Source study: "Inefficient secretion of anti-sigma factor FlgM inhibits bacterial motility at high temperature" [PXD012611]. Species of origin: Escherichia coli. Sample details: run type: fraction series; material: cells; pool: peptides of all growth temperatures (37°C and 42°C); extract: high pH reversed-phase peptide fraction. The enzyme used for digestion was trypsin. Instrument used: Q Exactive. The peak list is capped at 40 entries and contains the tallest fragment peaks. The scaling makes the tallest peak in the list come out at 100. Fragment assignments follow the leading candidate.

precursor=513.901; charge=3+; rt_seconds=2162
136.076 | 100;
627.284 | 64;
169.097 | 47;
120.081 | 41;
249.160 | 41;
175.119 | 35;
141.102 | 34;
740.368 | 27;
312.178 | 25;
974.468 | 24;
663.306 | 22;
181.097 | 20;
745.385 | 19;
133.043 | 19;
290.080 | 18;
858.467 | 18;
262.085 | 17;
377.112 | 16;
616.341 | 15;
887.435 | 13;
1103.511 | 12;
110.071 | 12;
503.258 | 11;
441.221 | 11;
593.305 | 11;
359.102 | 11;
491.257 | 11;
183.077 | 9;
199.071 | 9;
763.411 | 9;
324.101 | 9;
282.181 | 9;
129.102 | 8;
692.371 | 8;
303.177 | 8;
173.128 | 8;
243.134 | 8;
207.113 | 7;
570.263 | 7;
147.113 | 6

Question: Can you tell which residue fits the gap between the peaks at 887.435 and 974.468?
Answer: Between the peaks lies a gap of 87.033, matching serine (S), for which the residue mass is 87.032.

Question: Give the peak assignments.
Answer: 175.119 -> y1 +R, 312.178 -> y2 +H, 441.221 -> y3 +E, 570.263 -> y4 +E, 627.284 -> y5 +G, 740.368 -> y6 +L, 887.435 -> y7 +F, 974.468 -> y8 +S, 1103.511 -> y9 +E, 249.160 -> a2, 262.085 -> int. C(cam)E-CO, 290.080 -> int. C(cam)E, 324.101 -> int. YC(cam), 359.102 -> int. C(cam)ES-H2O, 377.112 -> int. C(cam)ES, 110.071 -> immonium H, 120.081 -> immonium F, 133.043 -> immonium C(cam), 136.076 -> immonium Y

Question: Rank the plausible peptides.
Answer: IYC(cam)ESFLGEEHR (0.99)

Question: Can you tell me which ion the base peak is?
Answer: Assignment for m/z 136.076: immonium Y, i.e. the immonium ion of tyrosine.

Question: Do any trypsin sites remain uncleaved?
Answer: No site was missed.

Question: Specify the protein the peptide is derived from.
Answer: Phosphoglucomutase (pgm, P36938), residues 517 to 528.

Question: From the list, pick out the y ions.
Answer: y1, y2, y3, y4, y5, y6, y7, y8 and y9.